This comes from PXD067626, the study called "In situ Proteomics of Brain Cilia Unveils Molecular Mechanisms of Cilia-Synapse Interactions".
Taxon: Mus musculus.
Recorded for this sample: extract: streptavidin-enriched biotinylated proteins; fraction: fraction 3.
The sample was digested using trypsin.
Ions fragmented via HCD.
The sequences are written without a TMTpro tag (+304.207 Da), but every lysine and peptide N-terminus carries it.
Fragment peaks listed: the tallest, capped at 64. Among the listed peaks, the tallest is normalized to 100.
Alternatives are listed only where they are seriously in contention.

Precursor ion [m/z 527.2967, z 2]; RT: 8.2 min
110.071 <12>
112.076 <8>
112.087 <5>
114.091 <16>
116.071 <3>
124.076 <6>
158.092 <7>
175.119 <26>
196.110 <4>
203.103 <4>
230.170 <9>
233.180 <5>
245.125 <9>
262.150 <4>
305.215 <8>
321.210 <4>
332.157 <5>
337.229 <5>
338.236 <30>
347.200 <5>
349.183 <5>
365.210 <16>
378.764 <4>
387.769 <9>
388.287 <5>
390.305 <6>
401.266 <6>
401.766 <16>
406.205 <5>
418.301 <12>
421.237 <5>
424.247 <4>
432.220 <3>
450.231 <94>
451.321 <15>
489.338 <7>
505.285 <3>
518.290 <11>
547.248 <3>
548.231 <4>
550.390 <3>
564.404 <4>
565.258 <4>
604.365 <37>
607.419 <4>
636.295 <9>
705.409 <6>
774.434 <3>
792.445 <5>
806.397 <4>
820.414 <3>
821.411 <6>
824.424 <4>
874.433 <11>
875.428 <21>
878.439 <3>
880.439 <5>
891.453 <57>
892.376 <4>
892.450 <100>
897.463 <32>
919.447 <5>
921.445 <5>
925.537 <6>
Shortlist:
1) IADTSSR - near certain
Modified residues: only the fixed ones
Formula: C37[13C]7H77N11[15N]2O16
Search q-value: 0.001
Source protein: E3 ubiquitin-protein ligase UBR4 (Ubr4, A2AN08)
Protein positions: 3171-3177
Residues the ladder does not order: none
Fragment annotation: 175.119 [y1 +R] | 262.150 [y2 +S] | 349.183 [y3 +S] | 450.231 [y4 +T] | 565.258 [y5 +D] | 636.295 [y6 +A] | 418.301 [b1 +I] | 489.338 [b2 +A] | 604.365 [b3 +D] | 705.409 [b4 +T] | 792.445 [b5 +S] | 158.092 [y1-NH3] | 245.125 [y2-NH3] | 332.157 [y3-NH3] | 432.220 [y4-H2O] | 547.248 [y5-H2O] | 548.231 [y5-NH3] | 774.434 [b5-H2O] | 390.305 [a1] | 518.290 [precursor-H2O^2] | 112.087 [imm(R-NH3)] | 305.215 [tag ion]